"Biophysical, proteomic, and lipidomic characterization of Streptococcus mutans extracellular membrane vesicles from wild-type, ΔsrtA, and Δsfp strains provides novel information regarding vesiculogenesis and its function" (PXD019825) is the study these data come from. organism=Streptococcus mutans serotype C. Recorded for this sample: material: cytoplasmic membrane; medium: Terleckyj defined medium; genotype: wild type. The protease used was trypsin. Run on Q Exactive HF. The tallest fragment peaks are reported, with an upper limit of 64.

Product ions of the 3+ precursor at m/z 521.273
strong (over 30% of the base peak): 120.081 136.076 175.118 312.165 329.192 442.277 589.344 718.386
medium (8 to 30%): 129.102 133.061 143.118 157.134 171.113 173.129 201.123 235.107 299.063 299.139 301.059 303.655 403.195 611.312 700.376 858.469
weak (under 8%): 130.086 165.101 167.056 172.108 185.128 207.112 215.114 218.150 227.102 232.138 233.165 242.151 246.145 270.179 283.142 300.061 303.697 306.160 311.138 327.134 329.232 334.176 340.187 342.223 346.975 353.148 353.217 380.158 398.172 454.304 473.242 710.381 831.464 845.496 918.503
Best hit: VAYYFSIEFLPGR
Confidence: 99%
Formula: C77H108N16O19 | Calculated monoisotopic mass: 1560.7977 Da | Bonds covered: 10 of 12 | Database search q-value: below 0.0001 | Observed mass: 1560.797 Da
Peak labels: y1 175.118, y2 232.138, y3 329.192, y3^2 165.101, y4 442.277, y5 589.344, y6 718.386, y7 831.464, y8 918.503, b2 171.113, b3 334.176, y2-17 215.114, y3-17 312.165, y6-18 700.376, a2 143.118, internal SI-28 173.129, internal SI 201.123, internal AY-28 207.112, internal AY 235.107, internal YF-28 283.142, internal YY-28 299.139, internal YF 311.138, internal YY 327.134, internal AYY 398.172, F immonium 120.081, Y immonium 136.076